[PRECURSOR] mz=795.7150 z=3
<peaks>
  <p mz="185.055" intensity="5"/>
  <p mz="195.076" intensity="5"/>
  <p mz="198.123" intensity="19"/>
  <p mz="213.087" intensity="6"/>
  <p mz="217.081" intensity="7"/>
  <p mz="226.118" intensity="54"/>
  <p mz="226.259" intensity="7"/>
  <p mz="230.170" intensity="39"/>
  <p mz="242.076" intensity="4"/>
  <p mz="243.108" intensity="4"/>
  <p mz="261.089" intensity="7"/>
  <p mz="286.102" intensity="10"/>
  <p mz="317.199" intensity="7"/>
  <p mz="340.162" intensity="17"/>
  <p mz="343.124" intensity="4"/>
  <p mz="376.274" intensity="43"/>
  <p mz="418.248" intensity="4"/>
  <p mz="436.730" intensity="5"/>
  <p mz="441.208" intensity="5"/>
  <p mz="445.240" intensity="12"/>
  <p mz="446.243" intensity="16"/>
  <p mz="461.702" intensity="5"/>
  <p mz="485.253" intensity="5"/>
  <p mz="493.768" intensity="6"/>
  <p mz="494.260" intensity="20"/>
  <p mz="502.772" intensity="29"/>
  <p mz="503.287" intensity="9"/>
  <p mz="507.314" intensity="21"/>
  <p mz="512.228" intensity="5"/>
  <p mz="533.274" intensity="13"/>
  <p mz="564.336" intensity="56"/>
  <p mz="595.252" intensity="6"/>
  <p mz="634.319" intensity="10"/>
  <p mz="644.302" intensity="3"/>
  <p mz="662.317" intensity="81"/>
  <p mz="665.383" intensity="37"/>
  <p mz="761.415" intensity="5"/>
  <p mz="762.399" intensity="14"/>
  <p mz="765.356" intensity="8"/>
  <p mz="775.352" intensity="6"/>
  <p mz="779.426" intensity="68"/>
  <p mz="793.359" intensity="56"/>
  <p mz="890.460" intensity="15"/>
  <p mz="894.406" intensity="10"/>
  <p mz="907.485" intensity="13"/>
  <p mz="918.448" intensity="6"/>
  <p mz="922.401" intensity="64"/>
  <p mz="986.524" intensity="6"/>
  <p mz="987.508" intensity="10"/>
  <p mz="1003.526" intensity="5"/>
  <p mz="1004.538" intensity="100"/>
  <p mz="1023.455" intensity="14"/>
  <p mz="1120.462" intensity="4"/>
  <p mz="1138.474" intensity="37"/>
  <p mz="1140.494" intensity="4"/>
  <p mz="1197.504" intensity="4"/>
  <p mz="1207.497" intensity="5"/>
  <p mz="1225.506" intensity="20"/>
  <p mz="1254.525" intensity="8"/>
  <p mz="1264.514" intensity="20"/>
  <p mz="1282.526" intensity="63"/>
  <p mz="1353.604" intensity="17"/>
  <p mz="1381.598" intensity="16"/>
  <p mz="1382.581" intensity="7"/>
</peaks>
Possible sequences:
#1 [+229.1629]-SESEMETDSGVPQNTGMK[+229.1629]: very strong, 99%
Modifications: a TMT 6/10/11-plex tag on the N-terminus and a TMT 6/10/11-plex tag on K18; Precursor mass error: -0.4 ppm; Species: Homo sapiens; Order not shown by the fragments: none
Peak labels: 1004.538 = y7, 662.317 = b4, 779.426 = y5, 922.401 = b6, 1282.526 = b10, 793.359 = b5, 564.336 = y3, 226.118 = internal-PQ, 376.274 = y1, 230.170 = whole tag, 665.383 = y4, 1138.474 = b8, 502.772 = y7^2+, 507.314 = y2, 1264.514 = b10-18, 494.260 = y7-17^2+, 1225.506 = b9, 198.123 = internal-PQ-28, 340.162 = internal-PQN, 1353.604 = a11, 1381.598 = b11, 446.243 = b2, 890.460 = y6-17, 1023.455 = b7, 762.399 = y5-17, 907.485 = y6, 533.274 = b3, 445.240 = y6-18^2+, 634.319 = a4, 987.508 = y7-17, 894.406 = a6, 1254.525 = a10, 217.081 = internal-ES, 261.089 = internal-EM, 317.199 = b1, 775.352 = b5-18, 493.768 = y7-18^2+, 986.524 = y7-18, 441.208 = internal-PQNT, 761.415 = y5-18, 1207.497 = b9-18, 1120.462 = b8-18, 243.108 = internal-QN, 1197.504 = a9, 418.248 = a2, 644.302 = b4-18

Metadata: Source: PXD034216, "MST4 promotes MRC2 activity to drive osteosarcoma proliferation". Origin (species): Homo sapiens. Sample details: strain: SaOS-2; material: osteosarcoma cells; tmt mix: MST4 overexpression and empty vector control, three replicates each. The digesting enzyme was trypsin. Instrument: Orbitrap Fusion; fragmentation: HCD.